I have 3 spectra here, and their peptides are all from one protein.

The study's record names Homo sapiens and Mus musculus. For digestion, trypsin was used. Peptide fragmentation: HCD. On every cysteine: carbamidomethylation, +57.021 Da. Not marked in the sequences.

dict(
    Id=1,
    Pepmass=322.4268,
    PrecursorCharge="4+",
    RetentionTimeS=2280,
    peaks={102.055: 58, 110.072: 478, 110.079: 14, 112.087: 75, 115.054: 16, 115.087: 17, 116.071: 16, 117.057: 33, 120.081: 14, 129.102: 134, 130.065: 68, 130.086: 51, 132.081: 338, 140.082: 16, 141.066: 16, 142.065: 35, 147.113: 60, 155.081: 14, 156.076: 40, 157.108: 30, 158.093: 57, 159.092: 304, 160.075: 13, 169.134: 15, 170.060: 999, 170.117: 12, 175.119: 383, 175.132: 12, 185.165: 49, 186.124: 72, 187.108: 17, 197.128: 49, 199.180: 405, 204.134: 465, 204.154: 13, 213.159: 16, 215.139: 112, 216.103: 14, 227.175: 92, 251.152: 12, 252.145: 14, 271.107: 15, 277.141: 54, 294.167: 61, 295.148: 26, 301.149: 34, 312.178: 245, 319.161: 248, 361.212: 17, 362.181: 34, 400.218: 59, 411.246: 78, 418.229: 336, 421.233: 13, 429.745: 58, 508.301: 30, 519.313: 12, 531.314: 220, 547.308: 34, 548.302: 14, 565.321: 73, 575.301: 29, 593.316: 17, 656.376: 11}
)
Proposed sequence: WELHRGPVHR (confidence 0.99)
Marked peaks: 102.055 imm(E) | 110.072 imm(H) | 112.087 imm(R-NH3) | 157.108 y(1)-H2O | 158.093 y(1)-NH3 | 159.092 imm(W) | 175.119 y(1) | 294.167 y(2)-H2O | 295.148 y(2)-NH3 | 312.178 y(2) | 361.212 y(6)++ | 411.246 y(3) | 421.233 y(7)-NH3++ | 429.745 y(7)++ | 508.301 y(4) | 565.321 y(5)

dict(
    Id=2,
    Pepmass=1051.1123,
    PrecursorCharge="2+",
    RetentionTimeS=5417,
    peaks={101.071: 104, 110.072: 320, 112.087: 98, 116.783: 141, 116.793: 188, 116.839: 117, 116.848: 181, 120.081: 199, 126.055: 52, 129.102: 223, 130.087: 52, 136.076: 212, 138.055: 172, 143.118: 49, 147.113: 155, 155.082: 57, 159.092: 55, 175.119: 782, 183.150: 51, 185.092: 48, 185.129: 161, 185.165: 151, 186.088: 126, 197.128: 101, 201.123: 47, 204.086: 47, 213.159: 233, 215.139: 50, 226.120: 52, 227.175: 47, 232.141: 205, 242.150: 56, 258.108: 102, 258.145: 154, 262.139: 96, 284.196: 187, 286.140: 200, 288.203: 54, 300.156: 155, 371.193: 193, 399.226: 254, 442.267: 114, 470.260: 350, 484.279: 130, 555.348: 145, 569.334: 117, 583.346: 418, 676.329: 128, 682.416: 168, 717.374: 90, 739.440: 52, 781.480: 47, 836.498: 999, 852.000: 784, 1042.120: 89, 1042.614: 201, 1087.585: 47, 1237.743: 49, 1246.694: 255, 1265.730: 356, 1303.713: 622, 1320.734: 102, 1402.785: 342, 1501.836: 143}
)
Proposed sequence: VLADALVVGPSSRPPPGLSLR (confidence 0.99)
Marked peaks: 112.087 imm(R-NH3) | 155.082 int(GP) | 175.119 y(1) | 185.092 int(PS) | 185.129 int(LA) | 185.165 a(2) | 201.123 int(LS) | 213.159 b(2) | 258.108 int(ADA) | 258.145 int(GLS) | 284.196 b(3) | 288.203 y(2) | 300.156 int(LAD) | 371.193 int(LADA) | 399.226 b(4) | 442.267 a(5) | 470.260 b(5) | 555.348 a(6) | 583.346 b(6) | 682.416 b(7) | 739.440 y(7) | 781.480 b(8) | 836.498 y(8) | 852.000 y(17)++ | 1246.694 y(12)-NH3 | 1265.730 b(13) | 1303.713 y(13)-NH3 | 1320.734 y(13) | 1402.785 y(14)-NH3 | 1501.836 y(15)-NH3

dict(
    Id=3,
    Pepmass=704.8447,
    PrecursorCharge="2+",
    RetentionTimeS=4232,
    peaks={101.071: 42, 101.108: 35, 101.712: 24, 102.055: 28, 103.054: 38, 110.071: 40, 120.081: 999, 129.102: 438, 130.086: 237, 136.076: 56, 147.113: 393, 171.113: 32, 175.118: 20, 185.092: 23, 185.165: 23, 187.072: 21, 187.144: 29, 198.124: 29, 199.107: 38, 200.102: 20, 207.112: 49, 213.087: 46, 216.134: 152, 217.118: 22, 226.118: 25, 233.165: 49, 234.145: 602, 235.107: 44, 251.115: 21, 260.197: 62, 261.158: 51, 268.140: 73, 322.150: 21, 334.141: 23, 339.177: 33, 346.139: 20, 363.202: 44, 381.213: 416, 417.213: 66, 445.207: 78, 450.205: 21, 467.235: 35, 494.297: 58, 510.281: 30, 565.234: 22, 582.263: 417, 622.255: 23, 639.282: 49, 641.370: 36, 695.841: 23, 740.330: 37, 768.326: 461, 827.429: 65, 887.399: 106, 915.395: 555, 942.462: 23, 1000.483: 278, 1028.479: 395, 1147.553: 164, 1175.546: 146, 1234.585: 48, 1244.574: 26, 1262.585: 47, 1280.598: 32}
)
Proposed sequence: [Gln->pyro-Glu]-QRAQDGEFIFSK (confidence 0.99)
Marked peaks: 101.071 imm(Q) | 101.108 imm(K) | 102.055 imm(E) | 120.081 imm(F) | 129.102 y(1)-H2O | 130.086 y(1)-NH3 | 147.113 y(1) | 187.072 int(GE) | 200.102 int(AQ) | 207.112 int(FS-CO) | 216.134 y(2)-H2O | 217.118 y(2)-NH3 | 233.165 int(FI-CO) | 234.145 y(2) | 235.107 int(FS) | 251.115 b(2)-NH3 | 261.158 int(FI) | 268.140 b(2) | 322.150 b(3)-NH3 | 334.141 int(GEF) | 339.177 b(3) | 363.202 y(3)-H2O | 381.213 y(3) | 450.205 b(4)-NH3 | 467.235 b(4) | 494.297 y(4) | 565.234 b(5)-NH3 | 582.263 b(5) | 622.255 b(6)-NH3 | 639.282 b(6) | 641.370 y(5) | 695.841 p-H2O++ | 740.330 a(7) | 768.326 b(7) | 827.429 y(7) | 887.399 a(8) | 915.395 b(8) | 942.462 y(8) | 1000.483 a(9) | 1028.479 b(9) | 1147.553 a(10) | 1175.546 b(10) | 1234.585 a(11) | 1244.574 b(11)-H2O | 1262.585 b(11)

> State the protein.
Prostaglandin F2 receptor negative regulator (Ptgfrn, Q9WV91, Mus musculus).

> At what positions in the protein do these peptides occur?
VLADALVVGPSSRPPPGLSLR (140-160), WELHRGPVHR (185-194), QRAQDGEFIFSK (481-492).

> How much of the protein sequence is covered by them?
Coverage by residue: 43 of 879 (5%).